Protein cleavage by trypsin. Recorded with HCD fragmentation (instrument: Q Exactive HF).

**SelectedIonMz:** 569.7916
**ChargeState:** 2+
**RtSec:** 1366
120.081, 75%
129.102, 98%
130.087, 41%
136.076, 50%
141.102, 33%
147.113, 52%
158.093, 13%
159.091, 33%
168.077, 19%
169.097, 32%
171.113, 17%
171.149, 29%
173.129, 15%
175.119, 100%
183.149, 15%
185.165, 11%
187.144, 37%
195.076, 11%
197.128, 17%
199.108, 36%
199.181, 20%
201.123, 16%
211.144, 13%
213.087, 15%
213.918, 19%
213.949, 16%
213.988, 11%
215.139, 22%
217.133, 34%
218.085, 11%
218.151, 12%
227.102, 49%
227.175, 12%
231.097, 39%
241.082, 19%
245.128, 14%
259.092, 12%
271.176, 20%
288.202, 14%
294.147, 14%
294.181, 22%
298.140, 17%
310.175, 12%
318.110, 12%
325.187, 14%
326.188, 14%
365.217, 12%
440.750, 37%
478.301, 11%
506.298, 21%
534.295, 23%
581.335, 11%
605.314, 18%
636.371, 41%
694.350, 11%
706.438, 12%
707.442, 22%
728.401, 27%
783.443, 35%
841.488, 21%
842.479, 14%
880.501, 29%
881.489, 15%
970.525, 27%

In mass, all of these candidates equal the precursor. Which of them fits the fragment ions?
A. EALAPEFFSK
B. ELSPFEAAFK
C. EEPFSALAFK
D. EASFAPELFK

(C)
Ion types: b and y; matched: 1 for A, 3 for B, 9 for C and 2 for D.

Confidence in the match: very strong
Peak assignments:
120.081: Imm-F
129.102: y1-H2O
130.087: y1-NH3
147.113: y1
231.097: a2
241.082: b2-H2O
259.092: b2
294.181: y2
310.175: y6-NH3++
365.217: y3
440.750: y8++
478.301: y4
636.371: y6
783.443: y7
880.501: y8